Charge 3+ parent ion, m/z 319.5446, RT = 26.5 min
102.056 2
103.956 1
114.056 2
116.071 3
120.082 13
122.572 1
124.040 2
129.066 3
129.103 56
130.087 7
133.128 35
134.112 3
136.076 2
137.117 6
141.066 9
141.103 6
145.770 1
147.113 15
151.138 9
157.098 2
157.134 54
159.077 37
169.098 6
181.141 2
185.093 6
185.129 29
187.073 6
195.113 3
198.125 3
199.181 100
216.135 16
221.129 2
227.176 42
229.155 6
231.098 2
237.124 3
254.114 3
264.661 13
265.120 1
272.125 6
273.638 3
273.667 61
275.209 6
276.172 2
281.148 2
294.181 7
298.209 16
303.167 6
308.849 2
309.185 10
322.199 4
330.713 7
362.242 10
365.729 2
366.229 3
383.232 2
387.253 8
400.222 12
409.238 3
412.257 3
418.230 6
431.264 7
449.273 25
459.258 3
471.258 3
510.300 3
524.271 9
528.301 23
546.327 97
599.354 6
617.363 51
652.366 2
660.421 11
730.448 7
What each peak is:
| m/z | ion |
|---|---|
| 199.181 | a2 |
| 546.327 | y5 |
| 273.667 | y5++ |
| 129.103 | y1-H2O |
| 157.134 | int(LA-CO) |
| 617.363 | y6 |
| 227.176 | b2 |
| 185.129 | int(LA) |
| 449.273 | y4 |
| 216.135 | y4-H2O++ |
| 147.113 | y1 |
| 264.661 | y5-H2O++ |
| 400.222 | int(PSSK) |
| 362.242 | y3 |
| 309.185 | y6++ |
| 130.087 | y1-NH3 |
| 431.264 | y4-H2O |
| 730.448 | y7 |
| 185.093 | int(PS) |
| 141.103 | int(AP-CO) |
| 599.354 | y6-H2O |
| 272.125 | int(PSS) |
| 275.209 | y2 |
| 303.167 | int(SSK) |
| 169.098 | int(AP) |
| 254.114 | int(PSS-H2O) |
| 157.098 | int(PS-CO) |
| 365.729 | y7++ |
Sequence: LLLAPSSKK 99%
Modifications: none; Elemental formula: C44H81N11O12; Calculated mass: 955.6066 Da; Mass error: +5.6 ppm; Explained intensity: 70%; Bond coverage: 7 of 8; Source protein: Helicase MOV-10 (MOV10, Q9HCE1); Protein's organism: Homo sapiens; Stretches of unproven order: none

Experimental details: The sample under study is from Homo sapiens. Conditions of this sample: extract: whole proteome; method: triplex SILAC (light/medium/heavy), basic reversed-phase fractionation, Q Exactive; silac mix: light DMSO, medium lenalidomide 1 uM, heavy lenalidomide 10 uM; fraction: 14. Enzyme used for proteolysis: trypsin. Frag. method: HCD.